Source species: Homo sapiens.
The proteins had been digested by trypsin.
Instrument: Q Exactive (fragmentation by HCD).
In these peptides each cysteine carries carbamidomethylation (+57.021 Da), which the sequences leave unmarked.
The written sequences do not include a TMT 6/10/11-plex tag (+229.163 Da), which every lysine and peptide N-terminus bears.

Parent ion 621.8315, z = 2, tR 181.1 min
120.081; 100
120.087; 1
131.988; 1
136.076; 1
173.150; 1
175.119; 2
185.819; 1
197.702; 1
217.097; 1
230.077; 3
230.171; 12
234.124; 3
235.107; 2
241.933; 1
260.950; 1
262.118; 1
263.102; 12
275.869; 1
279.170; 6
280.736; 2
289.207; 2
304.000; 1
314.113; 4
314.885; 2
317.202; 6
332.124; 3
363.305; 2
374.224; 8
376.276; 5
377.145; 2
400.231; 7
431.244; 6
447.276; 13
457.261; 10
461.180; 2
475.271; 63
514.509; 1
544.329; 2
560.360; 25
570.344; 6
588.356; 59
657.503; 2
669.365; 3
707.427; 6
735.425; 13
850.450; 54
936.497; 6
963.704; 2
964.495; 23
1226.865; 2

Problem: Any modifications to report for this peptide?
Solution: No modifications to list.

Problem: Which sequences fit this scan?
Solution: SGTIFDNFL [confident, 99%]

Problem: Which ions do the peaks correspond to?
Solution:
120.081	Imm-F
475.271	b(3)
588.356	b(4)
850.450	b(6)
560.360	a(4)
964.495	b(7)
447.276	a(3)
735.425	b(5)
230.171	whole tag
263.102	internal FD
457.261	b(3)-H2O
374.224	b(2)
707.427	a(5)
936.497	a(7)
570.344	b(4)-H2O
279.170	y(2)
317.202	b(1)
234.124	internal NF-CO
230.077	internal DN
377.145	internal FDN
235.107	internal FD-CO
289.207	a(1)
262.118	internal NF

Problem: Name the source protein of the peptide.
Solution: Calreticulin (CALR, P27797), residues 323 to 331 (other genes whose proteins hold it: 1).

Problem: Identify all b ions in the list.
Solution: b1, b2, b3, b4, b5, b6 and b7.

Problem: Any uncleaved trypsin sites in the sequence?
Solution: No missed sites.